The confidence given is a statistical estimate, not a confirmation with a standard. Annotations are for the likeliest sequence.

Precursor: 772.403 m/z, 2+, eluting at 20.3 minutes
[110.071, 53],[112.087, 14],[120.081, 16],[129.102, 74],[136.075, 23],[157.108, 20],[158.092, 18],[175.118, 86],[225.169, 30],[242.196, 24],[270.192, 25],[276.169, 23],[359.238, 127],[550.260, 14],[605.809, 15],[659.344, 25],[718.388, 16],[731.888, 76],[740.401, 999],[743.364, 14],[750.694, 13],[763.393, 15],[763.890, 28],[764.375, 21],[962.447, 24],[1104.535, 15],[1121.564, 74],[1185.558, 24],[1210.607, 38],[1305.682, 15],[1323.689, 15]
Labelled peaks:
m/z 112.09: imm R-NH3
m/z 157.11: y1-H2O
m/z 158.09: y1-NH3
m/z 175.12: y1
m/z 242.20: a2
m/z 270.19: b2
m/z 359.24: y3
m/z 659.34: y6
m/z 740.40: precursor-CH4SO++
m/z 743.36: y7-NH3
m/z 763.39: precursor-H2O++
m/z 763.89: precursor-NH3++
m/z 1121.56: b11-CH4SO
m/z 1185.56: b11
m/z 1210.61: y12-CH4SO
m/z 1305.68: b13-CH4SO
m/z 1323.69: y13-CH4SO
Assignment: RIPQAAM[Oxidation]TNADLAR
How sure: highly likely
Chemical formula: C63H110N22O21S
Explained intensity: 79%
Cleavages seen: 4 of 13
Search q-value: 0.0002
Measured neutral mass: 1542.791 Da
Order taken from the database: R1-I2, P3-T8, N9-D11, L12-A13

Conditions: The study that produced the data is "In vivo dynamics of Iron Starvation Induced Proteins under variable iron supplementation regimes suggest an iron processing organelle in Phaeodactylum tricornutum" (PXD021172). Sample origin: Phaeodactylum tricornutum. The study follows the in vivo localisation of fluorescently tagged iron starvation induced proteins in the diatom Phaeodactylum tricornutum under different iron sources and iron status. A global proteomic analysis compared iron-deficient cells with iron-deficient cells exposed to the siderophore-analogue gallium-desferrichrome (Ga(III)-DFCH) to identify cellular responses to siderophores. Protease: trypsin. Spectrometer: Q Exactive Plus.